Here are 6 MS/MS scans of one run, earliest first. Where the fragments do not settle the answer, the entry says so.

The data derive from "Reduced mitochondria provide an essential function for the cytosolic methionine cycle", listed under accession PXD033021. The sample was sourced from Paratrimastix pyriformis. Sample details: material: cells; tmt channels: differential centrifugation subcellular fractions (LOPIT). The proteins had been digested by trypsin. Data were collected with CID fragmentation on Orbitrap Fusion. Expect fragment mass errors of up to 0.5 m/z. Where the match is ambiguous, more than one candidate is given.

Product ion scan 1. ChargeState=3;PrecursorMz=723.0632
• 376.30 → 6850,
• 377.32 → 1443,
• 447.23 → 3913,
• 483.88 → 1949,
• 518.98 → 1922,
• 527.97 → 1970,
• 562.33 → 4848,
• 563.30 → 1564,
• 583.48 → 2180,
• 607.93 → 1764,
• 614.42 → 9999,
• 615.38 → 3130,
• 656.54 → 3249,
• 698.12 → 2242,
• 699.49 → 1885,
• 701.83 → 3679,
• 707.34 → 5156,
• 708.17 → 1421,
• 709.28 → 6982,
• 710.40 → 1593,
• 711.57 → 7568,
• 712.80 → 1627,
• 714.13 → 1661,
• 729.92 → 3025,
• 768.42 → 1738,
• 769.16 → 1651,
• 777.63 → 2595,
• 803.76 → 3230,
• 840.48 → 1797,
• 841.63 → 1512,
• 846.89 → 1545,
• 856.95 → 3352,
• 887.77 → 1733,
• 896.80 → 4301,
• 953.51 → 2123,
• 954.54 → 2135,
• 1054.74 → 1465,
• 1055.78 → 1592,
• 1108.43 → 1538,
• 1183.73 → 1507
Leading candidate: [TMT6plex]-ALTVPELTQ[Deamidated]QM[Oxidation]FDAK[TMT6plex]
Confidence: 0.80
Alternative assignments: [TMT6plex]-ALTVPELTQQ[Deamidated]M[Oxidation]FDAK[TMT6plex], probability 0.15
The site of the modification is ambiguous.
Fragment annotation (first sequence): 376.30 y1 | 377.32 y1 isotope | 447.23 y2 | 518.98 b8-H2O 2+ | 527.97 b8 2+ | 562.33 y3 | 563.30 y3 isotope | 583.48 b9-H2O 2+ | 607.93 y8 2+ | 614.42 b4 | 615.38 b4 isotope | 656.54 b10 2+ | 709.28 y4 | 710.40 y4 isotope | 711.57 b5 | 729.92 b11 2+ | 768.42 y11-H2O 2+ | 777.63 y11 2+ | 803.76 b12 2+ | 840.48 b6 | 896.80 b14 2+ | 953.51 b7 | 1054.74 b8 | 1183.73 b9

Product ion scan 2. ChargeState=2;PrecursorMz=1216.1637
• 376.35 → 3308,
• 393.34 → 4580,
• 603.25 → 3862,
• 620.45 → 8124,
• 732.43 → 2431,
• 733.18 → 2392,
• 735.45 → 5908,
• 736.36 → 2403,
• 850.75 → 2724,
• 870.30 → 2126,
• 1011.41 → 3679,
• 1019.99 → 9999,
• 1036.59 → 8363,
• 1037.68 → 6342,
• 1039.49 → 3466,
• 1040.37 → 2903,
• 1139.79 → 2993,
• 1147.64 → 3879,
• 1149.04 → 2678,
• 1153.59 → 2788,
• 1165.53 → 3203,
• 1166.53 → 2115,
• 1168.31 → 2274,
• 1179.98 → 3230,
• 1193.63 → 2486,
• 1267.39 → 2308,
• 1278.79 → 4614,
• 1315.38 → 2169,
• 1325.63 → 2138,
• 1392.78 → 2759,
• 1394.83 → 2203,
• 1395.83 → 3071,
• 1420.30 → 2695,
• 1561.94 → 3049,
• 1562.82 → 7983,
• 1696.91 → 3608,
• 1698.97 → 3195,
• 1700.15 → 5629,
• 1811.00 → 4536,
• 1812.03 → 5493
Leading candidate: [TMT6plex]-YPIEHGIILEWDDMLK[TMT6plex] at M+1
Confidence: 0.99
Alternative assignments: -
Calculated monoisotopic mass: 2429.3070 Da; Protein match: Actin 2 (PAPYR_5869, A0ABQ8UGT6)
Fragment annotation: 376.35 y1 | 393.34 b1 | 620.45 y3 | 732.43 b4 | 735.45 y4 | 736.36 y4 isotope | 1019.99 y15 2+ | 1036.59 y6 | 1037.68 y6 isotope | 1039.49 b7 | 1040.37 b7 isotope | 1147.64 y7-H2O | 1165.53 y7 | 1166.53 y7 isotope | 1278.79 y8 | 1394.83 b10 | 1561.94 y11 | 1562.82 b11-H2O | 1698.97 y12 | 1811.00 b13 | 1812.03 b13 isotope

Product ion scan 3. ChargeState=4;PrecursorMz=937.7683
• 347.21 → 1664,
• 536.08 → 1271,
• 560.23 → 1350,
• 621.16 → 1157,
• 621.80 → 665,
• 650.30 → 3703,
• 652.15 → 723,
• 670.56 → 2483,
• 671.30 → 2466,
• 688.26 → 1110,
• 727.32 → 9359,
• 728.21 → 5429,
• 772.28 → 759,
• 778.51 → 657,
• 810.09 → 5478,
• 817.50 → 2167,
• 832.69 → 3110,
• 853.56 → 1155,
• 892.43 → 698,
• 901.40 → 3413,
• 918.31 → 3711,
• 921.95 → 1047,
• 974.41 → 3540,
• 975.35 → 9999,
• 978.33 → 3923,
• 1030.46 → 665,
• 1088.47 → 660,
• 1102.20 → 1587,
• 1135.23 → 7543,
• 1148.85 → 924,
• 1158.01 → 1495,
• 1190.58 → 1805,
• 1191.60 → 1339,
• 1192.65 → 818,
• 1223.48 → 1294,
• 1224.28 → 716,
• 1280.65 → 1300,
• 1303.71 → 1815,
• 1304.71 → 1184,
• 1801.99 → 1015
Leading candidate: [TMT6plex]-K[TMT6plex]AQ[Deamidated]LAVGNVLPIGNLPEGTIIC[Carbamidomethyl]NVEQNVGDR
Confidence: 0.45
Alternative assignments: [TMT6plex]-K[TMT6plex]AQLAVGN[Deamidated]VLPIGNLPEGTIIC[Carbamidomethyl]NVEQNVGDR, probability 0.25; [TMT6plex]-K[TMT6plex]AQLAVGNVLPIGN[Deamidated]LPEGTIIC[Carbamidomethyl]NVEQNVGDR, probability 0.10
The site of the modification is ambiguous.
Fragment annotation (first sequence): 347.21 y3 | 536.08 b6 2+ | 560.23 y5 | 621.80 b8 2+ | 652.15 y11 2+ | 671.30 b9 2+ or y6-NH3 | 688.26 y6 | 727.32 b10 2+ | 817.50 y7 | 832.69 b12 2+ | 901.40 y16 2+ | 918.31 b14 2+ | 974.41 b15 2+ | 1030.46 y9 | 1158.01 b19-H2O 2+ | 1190.58 y10 | 1191.60 y10 isotope | 1223.48 b20 2+ | 1303.71 y11 | 1304.71 y11 isotope

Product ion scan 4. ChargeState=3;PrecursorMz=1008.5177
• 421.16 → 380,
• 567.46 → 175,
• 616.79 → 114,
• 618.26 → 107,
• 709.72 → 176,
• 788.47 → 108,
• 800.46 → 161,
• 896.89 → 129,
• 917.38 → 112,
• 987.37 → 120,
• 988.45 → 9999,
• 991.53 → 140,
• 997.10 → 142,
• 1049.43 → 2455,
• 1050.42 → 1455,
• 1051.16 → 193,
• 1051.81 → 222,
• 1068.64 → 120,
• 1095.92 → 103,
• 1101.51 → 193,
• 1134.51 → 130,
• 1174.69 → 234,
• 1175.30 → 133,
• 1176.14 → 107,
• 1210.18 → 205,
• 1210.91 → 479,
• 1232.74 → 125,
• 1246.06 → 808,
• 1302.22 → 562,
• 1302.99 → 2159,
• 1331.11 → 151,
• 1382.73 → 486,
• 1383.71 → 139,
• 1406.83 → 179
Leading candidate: [TMT6plex]-C[Carbamidomethyl]PDVDGFLVGGASLK[TMT6plex]PEFAAIC[Carbamidomethyl]QN
Confidence: 0.90
Alternative assignments: -
Calculated monoisotopic mass: 3022.5298 Da; Protein match: Triosephosphate isomerase (TPI, A0SNX0)
Fragment annotation: 421.16 y3 | 988.45 b15 2+ | 1049.43 y9 | 1050.42 y9 isotope | 1174.69 b18 2+ | 1210.18 b19 2+ | 1246.06 b20 2+ | 1302.22 b21 2+

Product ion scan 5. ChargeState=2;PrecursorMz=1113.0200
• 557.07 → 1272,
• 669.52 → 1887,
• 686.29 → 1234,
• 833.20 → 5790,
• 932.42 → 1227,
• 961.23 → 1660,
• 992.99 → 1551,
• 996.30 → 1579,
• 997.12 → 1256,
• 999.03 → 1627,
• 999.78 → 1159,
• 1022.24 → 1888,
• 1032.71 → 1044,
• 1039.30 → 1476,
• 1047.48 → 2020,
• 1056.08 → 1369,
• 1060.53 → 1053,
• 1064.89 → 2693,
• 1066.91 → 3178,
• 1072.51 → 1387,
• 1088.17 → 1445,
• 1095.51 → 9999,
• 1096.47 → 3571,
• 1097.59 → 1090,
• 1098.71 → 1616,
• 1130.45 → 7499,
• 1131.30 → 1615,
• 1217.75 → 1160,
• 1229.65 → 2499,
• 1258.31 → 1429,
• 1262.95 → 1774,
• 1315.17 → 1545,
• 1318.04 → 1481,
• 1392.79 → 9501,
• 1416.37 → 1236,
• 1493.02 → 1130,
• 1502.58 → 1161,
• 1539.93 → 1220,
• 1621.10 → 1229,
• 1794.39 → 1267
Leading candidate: [TMT6plex]-EFPTEYVPTVFENYTC[Carbamidomethyl]
Confidence: 0.85
Alternative assignments: -
Calculated monoisotopic mass: 2224.0237 Da; Protein match: Rho-related protein racB (PAPYR_7074, A0ABQ8UFD9)
Fragment annotation: 557.07 y4 | 686.29 y5 or b4-H2O | 833.20 y6 | 932.42 y7 | 996.30 b6 | 997.12 b6 isotope | 1095.51 b7 | 1096.47 b7 isotope | 1130.45 y9 | 1131.30 y9 isotope | 1229.65 y10 | 1392.79 b10 or y11 | 1539.93 b11

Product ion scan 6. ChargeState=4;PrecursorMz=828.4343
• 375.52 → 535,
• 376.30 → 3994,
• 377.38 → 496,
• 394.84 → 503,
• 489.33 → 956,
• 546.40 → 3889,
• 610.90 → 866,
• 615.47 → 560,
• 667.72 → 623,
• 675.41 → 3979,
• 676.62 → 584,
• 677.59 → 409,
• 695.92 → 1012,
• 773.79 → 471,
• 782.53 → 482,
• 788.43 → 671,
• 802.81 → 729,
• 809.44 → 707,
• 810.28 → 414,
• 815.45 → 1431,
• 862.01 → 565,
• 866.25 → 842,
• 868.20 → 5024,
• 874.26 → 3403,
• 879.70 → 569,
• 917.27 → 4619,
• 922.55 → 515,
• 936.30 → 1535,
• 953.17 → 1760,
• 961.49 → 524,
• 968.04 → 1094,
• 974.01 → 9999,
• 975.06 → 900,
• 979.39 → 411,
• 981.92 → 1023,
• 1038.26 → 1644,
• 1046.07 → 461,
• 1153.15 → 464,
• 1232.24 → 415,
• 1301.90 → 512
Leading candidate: [TMT6plex]-SGAAVSMPGMM[Oxidation]DTVLNLGLN[Deamidated]DTTIEGLK[TMT6plex]
Confidence: 0.35
Alternative assignments: [TMT6plex]-SGAAVSMPGM[Oxidation]MDTVLNLGLN[Deamidated]DTTIEGLK[TMT6plex], probability 0.35; [TMT6plex]-SGAAVSM[Oxidation]PGMMDTVLNLGLNDTTIEGLK[TMT6plex] at M+1, probability 0.15; [TMT6plex]-SGAAVSM[Oxidation]PGMMDTVLNLGLN[Deamidated]DTTIEGLK[TMT6plex], probability 0.05
Protein match: Pyruvate, phosphate dikinase (PPDK, A0SNX6)
Fragment annotation (first sequence): 376.30 y1 | 377.38 y1 isotope | 394.84 y5 2+ | 489.33 y2 | 546.40 y3 | 610.90 y9 2+ | 615.47 b5 | 675.41 y4 | 695.92 y11 2+ | 788.43 y5 | 809.44 y13 2+ | 815.45 b7-H2O | 866.25 y14 2+ | 1046.07 b19 2+